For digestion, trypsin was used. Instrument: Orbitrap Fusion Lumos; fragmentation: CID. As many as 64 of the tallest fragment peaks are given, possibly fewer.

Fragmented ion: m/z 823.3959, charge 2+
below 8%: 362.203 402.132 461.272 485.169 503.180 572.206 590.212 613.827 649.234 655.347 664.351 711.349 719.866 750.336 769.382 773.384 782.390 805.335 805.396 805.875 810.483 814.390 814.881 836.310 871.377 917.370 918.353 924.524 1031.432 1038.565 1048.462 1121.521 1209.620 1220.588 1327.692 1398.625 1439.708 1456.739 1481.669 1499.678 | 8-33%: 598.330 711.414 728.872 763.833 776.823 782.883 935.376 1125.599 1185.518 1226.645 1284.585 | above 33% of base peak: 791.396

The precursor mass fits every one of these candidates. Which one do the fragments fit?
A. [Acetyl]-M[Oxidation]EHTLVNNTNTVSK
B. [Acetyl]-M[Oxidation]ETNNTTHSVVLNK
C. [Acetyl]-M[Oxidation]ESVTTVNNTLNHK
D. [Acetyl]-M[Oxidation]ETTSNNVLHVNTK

Answer: D
Matched ions (b and y): 6 for A, 8 for B, 6 for C and 22 for D.

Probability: 0.99
Marked peaks: 362.203: y3; 461.272: y4; 598.330: y5; 711.414: y6; 810.483: y7; 924.524: y8; 1038.565: y9; 1125.599: y10; 1226.645: y11; 613.827: y11^2; 1327.692: y12; 664.351: y12^2; 1456.739: y13; 728.872: y13^2; 836.310: b7; 935.376: b8; 1048.462: b9; 1185.518: b10; 1284.585: b11; 1398.625: b12; 1499.678: b13; 750.336: b13^2; 1209.620: y11-NH3; 655.347: y12-H2O^2; 1439.708: y13-NH3; 719.866: y13-H2O^2; 402.132: b3-H2O; 503.180: b4-H2O; 590.212: b5-H2O; 871.377: b8-CH4SO; 917.370: b8-H2O; 918.353: b8-NH3; 1031.432: b9-NH3; 1121.521: b10-CH4SO; 1220.588: b11-CH4SO; 1481.669: b13-H2O; 791.396: p-CH4SO^2; 814.390: p-H2O^2; 814.881: p-NH3^2